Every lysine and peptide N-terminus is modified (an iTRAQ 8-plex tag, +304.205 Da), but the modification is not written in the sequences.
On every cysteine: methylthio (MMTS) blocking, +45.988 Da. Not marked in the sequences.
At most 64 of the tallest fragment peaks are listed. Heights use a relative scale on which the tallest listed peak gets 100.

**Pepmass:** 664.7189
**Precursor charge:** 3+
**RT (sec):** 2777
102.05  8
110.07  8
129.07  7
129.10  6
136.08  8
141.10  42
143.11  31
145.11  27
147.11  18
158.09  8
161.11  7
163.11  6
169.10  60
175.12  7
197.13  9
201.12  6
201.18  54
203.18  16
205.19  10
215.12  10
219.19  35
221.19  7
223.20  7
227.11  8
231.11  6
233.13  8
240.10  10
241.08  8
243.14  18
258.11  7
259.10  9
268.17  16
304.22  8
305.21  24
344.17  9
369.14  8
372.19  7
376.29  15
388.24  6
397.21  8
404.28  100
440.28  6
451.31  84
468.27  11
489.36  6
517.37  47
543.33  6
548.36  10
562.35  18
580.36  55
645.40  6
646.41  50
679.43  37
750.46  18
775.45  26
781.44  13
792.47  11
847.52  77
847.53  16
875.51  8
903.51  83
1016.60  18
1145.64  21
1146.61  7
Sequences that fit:
1) VIEEQLEPAVEK (prob. 0.99)
Formula: C75[13C]14H150N20[15N]2O28
Calculated monoisotopic mass: 1991.1400 Da
Backbone bonds with an ion: 11 of 11
Protein: Leucine-rich PPR motif-containing protein, mitochondrial (LRPPRC, P42704)
Position in protein: 1225-1236
Observed mass: 1991.135 Da
Residues whose order the peaks leave open: none
Interpreted peaks: 404.28 (b1); 451.31 (y1); 903.51 (b5); 847.52 (y5); 169.10 (internal PA); 580.36 (y2); 646.41 (b3); 517.37 (b2); 141.10 (internal PA-28); 679.43 (y3); 775.45 (b4); 305.21 (cleaved tag); 1145.64 (b7); 750.46 (y4); 1016.60 (b6); 562.35 (y2-18); 268.17 (internal PAV); 376.29 (a1); 240.10 (internal EQ-18); 102.05 (imm E); 875.51 (a5); 258.11 (internal EQ); 489.36 (a2)

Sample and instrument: The sample was prepared from Homo sapiens. The sample: strain: Calu-3; material: cells. The proteins underwent trypsin digestion. The mass spectrometer was TripleTOF 5600.